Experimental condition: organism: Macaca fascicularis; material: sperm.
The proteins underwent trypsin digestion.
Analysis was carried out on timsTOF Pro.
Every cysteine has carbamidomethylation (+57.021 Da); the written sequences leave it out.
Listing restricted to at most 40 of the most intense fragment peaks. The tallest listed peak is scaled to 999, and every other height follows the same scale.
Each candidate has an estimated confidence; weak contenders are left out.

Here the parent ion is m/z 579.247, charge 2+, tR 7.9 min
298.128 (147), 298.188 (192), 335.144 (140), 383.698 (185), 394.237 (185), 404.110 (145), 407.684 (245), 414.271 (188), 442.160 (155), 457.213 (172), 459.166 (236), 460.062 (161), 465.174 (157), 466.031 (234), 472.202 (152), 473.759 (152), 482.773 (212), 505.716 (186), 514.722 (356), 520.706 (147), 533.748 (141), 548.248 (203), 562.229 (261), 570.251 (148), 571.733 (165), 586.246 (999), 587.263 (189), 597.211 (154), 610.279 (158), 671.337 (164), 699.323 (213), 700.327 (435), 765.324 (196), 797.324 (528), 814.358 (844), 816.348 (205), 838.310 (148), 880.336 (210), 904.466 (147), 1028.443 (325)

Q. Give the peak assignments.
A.
ion	m/z
y2	335.144
y3	472.202
y4	586.246
y5	699.323
y6	814.358
y6^2	407.684
y7^2	457.213
y8	1028.443
y8^2	514.722
b4	459.166
y6-NH3	797.324
y8-H2O^2	505.716
precursor-H2O^2	570.251

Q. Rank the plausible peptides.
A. EDVDLNHCR 0.99

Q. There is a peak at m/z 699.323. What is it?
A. Ion y5 is the peak at m/z 699.323: the last 5 residues (LNHCR), charge 1+.